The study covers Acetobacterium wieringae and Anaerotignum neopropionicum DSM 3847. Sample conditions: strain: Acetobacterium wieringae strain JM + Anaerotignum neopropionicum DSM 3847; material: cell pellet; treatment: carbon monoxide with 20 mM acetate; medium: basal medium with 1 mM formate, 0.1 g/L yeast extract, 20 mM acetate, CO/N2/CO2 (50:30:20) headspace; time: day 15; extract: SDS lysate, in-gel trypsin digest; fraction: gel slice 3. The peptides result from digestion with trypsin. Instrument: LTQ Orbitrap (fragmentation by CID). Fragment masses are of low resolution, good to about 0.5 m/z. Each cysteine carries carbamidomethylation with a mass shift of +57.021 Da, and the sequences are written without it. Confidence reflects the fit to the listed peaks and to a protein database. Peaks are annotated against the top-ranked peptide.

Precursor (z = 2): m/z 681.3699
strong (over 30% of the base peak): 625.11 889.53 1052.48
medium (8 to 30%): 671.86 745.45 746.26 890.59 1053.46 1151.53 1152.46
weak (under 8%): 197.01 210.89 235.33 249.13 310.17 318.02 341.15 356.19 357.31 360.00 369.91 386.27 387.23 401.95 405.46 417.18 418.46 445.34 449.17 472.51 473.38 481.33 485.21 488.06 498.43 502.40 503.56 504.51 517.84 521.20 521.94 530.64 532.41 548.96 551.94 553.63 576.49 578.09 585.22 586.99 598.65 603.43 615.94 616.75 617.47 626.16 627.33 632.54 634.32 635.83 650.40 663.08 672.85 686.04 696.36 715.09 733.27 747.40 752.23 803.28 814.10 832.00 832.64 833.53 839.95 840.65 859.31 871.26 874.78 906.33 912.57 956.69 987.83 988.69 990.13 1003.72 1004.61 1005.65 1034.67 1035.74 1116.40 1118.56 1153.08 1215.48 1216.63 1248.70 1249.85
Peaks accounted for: 745.45 [y6], 889.53 [y8], 1052.48 [y9], 1151.53 [y10], 576.49 [y10^2+], 1248.70 [y11], 625.11 [y11^2+], 310.17 [b3], 473.38 [b4], 859.31 [b8], 1116.40 [b10], 1215.48 [b11], 357.31 [y3-NH3], 871.26 [y8-H2O], 890.59 [y8 isotope], 1053.46 [y9 isotope], 1152.46 [y10 isotope], 1216.63 [b11 isotope], 1249.85 [y11 isotope]
Peptide: IPVYGSEIEQVK, very strong
Mods: none
Calculated monoisotopic mass: 1360.7238 Da
Share of listed intensity explained: 65%
Cleavages seen: 8 of 11
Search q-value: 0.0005
Measured neutral mass: 1360.725 Da